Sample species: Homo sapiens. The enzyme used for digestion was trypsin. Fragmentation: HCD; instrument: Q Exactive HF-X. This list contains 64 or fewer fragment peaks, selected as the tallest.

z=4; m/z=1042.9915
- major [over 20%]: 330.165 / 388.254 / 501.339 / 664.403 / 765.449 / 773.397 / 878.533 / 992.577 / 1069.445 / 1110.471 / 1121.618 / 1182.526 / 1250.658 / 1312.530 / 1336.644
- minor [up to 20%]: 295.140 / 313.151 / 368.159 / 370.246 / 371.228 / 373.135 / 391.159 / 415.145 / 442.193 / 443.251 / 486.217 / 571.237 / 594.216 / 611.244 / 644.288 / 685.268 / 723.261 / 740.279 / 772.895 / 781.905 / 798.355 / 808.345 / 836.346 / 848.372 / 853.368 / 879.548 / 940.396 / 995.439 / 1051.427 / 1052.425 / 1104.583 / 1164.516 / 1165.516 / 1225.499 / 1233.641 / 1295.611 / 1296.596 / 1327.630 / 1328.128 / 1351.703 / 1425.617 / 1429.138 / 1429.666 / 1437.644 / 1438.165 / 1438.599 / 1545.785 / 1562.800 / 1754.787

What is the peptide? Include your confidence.
GYFNEELSEILSDPSDDTKGFFDPNTEENLTYLQLK
Match confidence: near certain, 99%
Not ruled out: n/a

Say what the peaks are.
int. PNT-H2O = 295.140, int. PNT = 313.151, int. ELS = 330.165, b3 = 368.159, y3-H2O = 370.246, y3-NH3 = 371.228, int. NEE = 373.135, y3 = 388.254, int. FNE = 391.159, int. DPSD = 415.145, int. PNTE = 442.193, int. LSEI = 443.251, int. NEEL = 486.217, y4 = 501.339, int. PNTEE = 571.237, b5-NH3 = 594.216, b5 = 611.244, int. PSDDTK = 644.288, y5 = 664.403, b6-NH3 = 723.261, b6 = 740.279, y6 = 765.449, y13-H2O²⁺ = 772.895, y13-NH3²⁺ = 773.397, y13²⁺ = 781.905, b7-NH3 = 836.346, b7 = 853.368, y7 = 878.533, b8 = 940.396, y8 = 992.577, b9-H2O = 1051.427, b9-NH3 = 1052.425, b9 = 1069.445, y9-NH3 = 1104.583, y9 = 1121.618, b10-H2O = 1164.516, b10-H2O+i = 1165.516, b10 = 1182.526, y10-NH3 = 1233.641, y10 = 1250.658, b11 = 1295.611, y23-H2O²⁺ = 1327.630, y23-NH3²⁺ = 1328.128, y23²⁺ = 1336.644, y11 = 1351.703, y13-NH3 = 1545.785, y13 = 1562.800

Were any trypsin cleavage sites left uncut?
Yes; the enzyme missed 1, after K19.

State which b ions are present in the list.
b3, b5, b6, b7, b8, b9, b10 and b11.